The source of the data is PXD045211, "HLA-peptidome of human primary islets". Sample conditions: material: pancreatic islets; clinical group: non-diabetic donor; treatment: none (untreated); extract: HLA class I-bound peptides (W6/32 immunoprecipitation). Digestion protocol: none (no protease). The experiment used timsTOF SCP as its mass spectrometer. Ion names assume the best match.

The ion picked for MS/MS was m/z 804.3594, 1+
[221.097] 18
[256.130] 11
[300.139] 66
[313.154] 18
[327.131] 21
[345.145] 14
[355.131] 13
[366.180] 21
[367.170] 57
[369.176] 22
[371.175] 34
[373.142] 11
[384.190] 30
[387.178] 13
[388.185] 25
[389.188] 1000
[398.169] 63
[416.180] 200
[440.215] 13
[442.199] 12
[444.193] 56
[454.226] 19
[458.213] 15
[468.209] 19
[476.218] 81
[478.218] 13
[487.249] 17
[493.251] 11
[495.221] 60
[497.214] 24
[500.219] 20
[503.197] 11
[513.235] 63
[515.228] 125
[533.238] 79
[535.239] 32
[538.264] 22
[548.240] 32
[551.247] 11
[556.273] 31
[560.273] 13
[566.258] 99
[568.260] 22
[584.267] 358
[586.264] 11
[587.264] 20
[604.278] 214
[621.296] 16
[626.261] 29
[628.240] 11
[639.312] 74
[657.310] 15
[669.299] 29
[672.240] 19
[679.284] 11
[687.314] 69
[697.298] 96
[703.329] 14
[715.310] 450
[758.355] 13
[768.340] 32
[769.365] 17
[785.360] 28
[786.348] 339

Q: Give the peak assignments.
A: 221.10 = y2 | 389.19 = y4 | 476.22 = y5 | 533.24 = y6 | 604.28 = y7 | 416.18 = b5 | 513.24 = b6 | 584.27 = b7 | 715.31 = b8 | 371.18 = y4-H2O | 458.21 = y5-H2O | 515.23 = y6-H2O | 586.26 = y7-H2O | 398.17 = b5-H2O | 495.22 = b6-H2O | 566.26 = b7-H2O | 697.30 = b8-H2O | 388.19 = a5 | 556.27 = a7 | 687.31 = a8 | 786.35 = prec-H2O | 256.13 = internal-SPA | 300.14 = internal-PAM | 313.15 = internal-AGSP | 345.15 = internal-EAGS

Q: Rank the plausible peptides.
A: {"AEAGSPAMA": "very high, 99%"}

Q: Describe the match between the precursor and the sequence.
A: Calculated m/z: 804.3556; error: +4.7 ppm.